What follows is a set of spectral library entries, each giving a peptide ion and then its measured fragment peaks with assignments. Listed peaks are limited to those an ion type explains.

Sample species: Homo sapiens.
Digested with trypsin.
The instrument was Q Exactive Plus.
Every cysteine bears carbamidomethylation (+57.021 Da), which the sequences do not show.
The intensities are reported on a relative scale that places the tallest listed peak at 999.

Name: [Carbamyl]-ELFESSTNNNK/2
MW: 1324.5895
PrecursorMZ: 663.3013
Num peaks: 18
120.081 549 immonium F
129.102 83 y1-18
145.060 261 a1
147.113 56 y1
173.055 999 b1
258.144 79 a2
261.157 102 y2
277.117 65 internal FE
286.139 720 b2
375.197 96 y3
433.208 92 b3
472.212 56 y4-17
489.236 80 y4
590.286 128 y5
677.322 115 y6
764.350 538 y7
893.390 461 y8
1040.462 250 y9
P(correct): 90%

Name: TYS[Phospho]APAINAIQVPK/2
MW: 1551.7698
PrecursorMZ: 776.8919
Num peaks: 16
129.102 152 y1-18
147.113 148 y1
186.087 82 internal NA
226.154 129 y2-18
237.122 899 a2
244.165 658 y2
265.117 587 b2
334.139 781 b3-98
343.231 126 y3
405.176 376 b4-98
467.263 126 internal PAINA
471.294 123 y4
525.816 135 y10(2+)
769.457 412 y7
882.539 159 y8
1050.626 999 y10
P(correct): 95%

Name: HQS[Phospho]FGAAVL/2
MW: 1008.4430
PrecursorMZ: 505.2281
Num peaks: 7
132.102 623 y1
231.171 409 y2
610.274 792 b6-98
637.208 734 b5
681.311 999 b7-98
708.240 886 b6
779.281 659 b7
P(correct): 99%